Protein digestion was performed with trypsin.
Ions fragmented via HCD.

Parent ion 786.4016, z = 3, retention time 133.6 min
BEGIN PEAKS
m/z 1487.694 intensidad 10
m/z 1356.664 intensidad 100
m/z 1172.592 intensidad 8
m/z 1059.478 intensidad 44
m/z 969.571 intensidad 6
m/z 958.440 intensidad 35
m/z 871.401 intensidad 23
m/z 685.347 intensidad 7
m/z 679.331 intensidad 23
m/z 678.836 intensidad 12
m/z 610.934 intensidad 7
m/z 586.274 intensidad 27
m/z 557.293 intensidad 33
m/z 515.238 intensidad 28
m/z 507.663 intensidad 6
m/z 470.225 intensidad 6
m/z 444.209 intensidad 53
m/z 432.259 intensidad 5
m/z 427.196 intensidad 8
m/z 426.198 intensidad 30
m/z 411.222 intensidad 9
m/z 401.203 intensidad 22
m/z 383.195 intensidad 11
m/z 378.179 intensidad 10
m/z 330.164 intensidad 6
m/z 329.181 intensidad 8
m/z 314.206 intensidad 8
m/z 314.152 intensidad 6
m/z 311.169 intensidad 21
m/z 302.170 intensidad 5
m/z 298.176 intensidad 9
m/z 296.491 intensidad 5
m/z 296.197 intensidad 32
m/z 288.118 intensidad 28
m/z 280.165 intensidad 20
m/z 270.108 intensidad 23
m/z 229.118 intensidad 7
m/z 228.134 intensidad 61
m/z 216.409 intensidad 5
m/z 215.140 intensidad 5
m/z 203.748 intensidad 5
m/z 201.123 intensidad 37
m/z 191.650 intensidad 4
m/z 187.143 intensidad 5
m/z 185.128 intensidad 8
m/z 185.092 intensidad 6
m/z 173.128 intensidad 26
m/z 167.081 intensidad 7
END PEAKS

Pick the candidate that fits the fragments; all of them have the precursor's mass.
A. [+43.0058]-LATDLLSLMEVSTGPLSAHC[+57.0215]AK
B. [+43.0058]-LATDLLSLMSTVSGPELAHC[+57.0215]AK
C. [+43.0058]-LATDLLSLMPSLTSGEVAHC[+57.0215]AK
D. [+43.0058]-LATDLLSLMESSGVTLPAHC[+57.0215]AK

Best fit: C
Match counts for b and y ions: 10 for A, 10 for B, 15 for C and 10 for D.

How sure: firm, 99%
Identified fragments: 378.179 [y3], 515.238 [y4], 586.274 [y5], 685.347 [y6], 871.401 [y8], 958.440 [y9], 1059.478 [y10], 1172.592 [y11], 1356.664 [y13], 678.836 [y13++], 1487.694 [y14], 228.134 [b2], 329.181 [b3], 444.209 [b4], 557.293 [b5], 201.123 [y2-NH3], 427.196 [y8-H2O++], 311.169 [b3-H2O], 426.198 [b4-H2O], 167.081 [internal-PS-H2O], 185.092 [internal-PS], 187.143 [internal-LT-CO], 215.140 [internal-LT], 229.118 [internal-DL], 270.108 [internal-ATD-H2O], 280.165 [internal-PSL-H2O], 288.118 [internal-ATD], 296.197 [internal-LLS-H2O], 298.176 [internal-PSL], 302.170 [internal-SLT], 314.206 [internal-LLS], 330.164 [internal-TDL], 401.203 [internal-ATDL]